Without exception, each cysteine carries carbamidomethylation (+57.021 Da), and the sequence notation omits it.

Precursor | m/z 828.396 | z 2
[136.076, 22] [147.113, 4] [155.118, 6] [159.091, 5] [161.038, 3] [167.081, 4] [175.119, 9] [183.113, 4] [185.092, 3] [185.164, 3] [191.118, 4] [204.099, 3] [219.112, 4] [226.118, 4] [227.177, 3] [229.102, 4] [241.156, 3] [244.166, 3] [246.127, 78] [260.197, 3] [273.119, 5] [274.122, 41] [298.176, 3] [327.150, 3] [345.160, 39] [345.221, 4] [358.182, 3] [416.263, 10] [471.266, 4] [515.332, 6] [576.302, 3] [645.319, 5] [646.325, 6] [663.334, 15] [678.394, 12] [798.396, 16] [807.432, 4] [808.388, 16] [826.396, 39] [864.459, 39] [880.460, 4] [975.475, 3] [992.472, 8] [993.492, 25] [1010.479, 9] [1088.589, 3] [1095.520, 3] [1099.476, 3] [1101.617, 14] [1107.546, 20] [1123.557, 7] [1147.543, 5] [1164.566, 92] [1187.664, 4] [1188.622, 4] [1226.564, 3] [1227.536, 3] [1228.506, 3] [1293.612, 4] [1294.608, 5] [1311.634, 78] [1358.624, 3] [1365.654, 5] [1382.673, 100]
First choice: CIAFGNEGEYVAAVR
P(correct): 99%
Modifications: only the fixed ones
Molecular formula: C72H110N20O23S
Monoisotopic mass: 1654.7773 Da
Intensity explained: 72%
Bonds covered: 12 of 14
From protein: WD repeat-containing protein 75 (Wdr75, Q3U821)
Position in protein: 159-173
Protein's organism: Mus musculus
Explained peaks: {"136.076": "imm Y", "175.119": "y1", "191.118": "int. AF-CO", "219.112": "int. AF", "246.127": "a2", "274.122": "b2", "327.150": "b3-H2O", "345.160": "b3", "345.221": "y3", "416.263": "y4", "515.332": "y5", "678.394": "y6", "807.432": "y7", "864.459": "y8", "993.492": "y9", "1107.546": "y10", "1147.543": "y11-NH3", "1164.566": "y11", "1293.612": "y12-H2O", "1294.608": "y12-NH3", "1311.634": "y12", "1365.654": "y13-NH3", "1382.673": "y13"}

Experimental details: Organism(s): Mus musculus. Recorded for this sample: strain: EGFP-SSC cell line; material: spermatogonial stem cell lysate; treatment: H3S10ph peptide bait; time: 48 h differentiation co-culture; extract: biotin-streptavidin peptide pull-down, on-bead digest. The proteins were cleaved with trypsin. Which instrument? Orbitrap Fusion Lumos. Fragment peaks have been charge-reduced to 1+ wherever their charge could be determined.